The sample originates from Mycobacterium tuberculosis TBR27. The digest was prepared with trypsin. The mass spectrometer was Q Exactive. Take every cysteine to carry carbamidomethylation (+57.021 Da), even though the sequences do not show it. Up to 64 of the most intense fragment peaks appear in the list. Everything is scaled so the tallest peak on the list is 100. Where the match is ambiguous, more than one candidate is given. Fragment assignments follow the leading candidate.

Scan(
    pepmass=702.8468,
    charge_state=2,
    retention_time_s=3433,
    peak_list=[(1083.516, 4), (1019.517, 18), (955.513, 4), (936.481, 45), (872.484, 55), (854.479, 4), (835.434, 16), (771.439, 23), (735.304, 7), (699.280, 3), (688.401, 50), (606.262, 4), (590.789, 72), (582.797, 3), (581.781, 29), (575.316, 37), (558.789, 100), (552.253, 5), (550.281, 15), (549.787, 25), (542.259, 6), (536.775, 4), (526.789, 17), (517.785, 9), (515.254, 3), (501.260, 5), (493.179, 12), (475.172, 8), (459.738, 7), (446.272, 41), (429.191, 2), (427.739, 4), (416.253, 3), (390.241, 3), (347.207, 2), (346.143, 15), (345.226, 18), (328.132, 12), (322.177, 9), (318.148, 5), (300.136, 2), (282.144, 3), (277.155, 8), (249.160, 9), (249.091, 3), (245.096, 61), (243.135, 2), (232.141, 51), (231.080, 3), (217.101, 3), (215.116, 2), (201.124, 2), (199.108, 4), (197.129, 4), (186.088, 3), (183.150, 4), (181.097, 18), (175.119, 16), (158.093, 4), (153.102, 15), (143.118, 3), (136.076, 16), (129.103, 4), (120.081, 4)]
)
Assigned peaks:
- 175.119: y1 +R
- 232.141: y2 +G
- 345.226: y3 +I
- 446.272: y4 +T
- 575.316: y5 +E
- 688.401: y6 +L
- 835.434: y7 +M[Oxidation]
- 936.481: y8 +T
- 1083.516: y9 +M[Oxidation]
- 542.259: y9^2
- 590.789: y10^2 +P
- 322.177: b3 +[Gln->pyro-Glu]-QLP
- 158.093: y1-NH3
- 215.116: y2-NH3
- 771.439: y7-CH4SO
- 872.484: y8-CH4SO
- 459.738: y8-H2O^2
- 1019.517: y9-CH4SO
- 558.789: y10-CH4SO^2
- 581.781: y10-H2O^2
- 552.253: b5-H2O
- 699.280: b6-H2O
- 197.129: a2
- 217.101: int(PM[Oxidation]-CO)
- 231.080: int(M[Oxidation]T-H2O)
- 243.135: int(LE)
- 245.096: int(PM[Oxidation])
- 249.091: int(M[Oxidation]T)
- 328.132: int(PM[Oxidation]T-H2O)
- 346.143: int(PM[Oxidation]T)
- 493.179: int(PM[Oxidation]TM[Oxidation])
- 606.262: int(PM[Oxidation]TM[Oxidation]L)
- 735.304: int(PM[Oxidation]TM[Oxidation]LE)
Peptide: [Gln->pyro-Glu]-QLPM[Oxidation]TM[Oxidation]LETIGR
How sure: near certain
Elemental formula: C59H101N15O20S2; Calculated monoisotopic mass: 1403.6789 Da; Mass error: +0.1 ppm; Share of listed intensity explained: 78%; Neutral mass: 1403.679 Da; Order not fixed by the main ion series: Q1-L2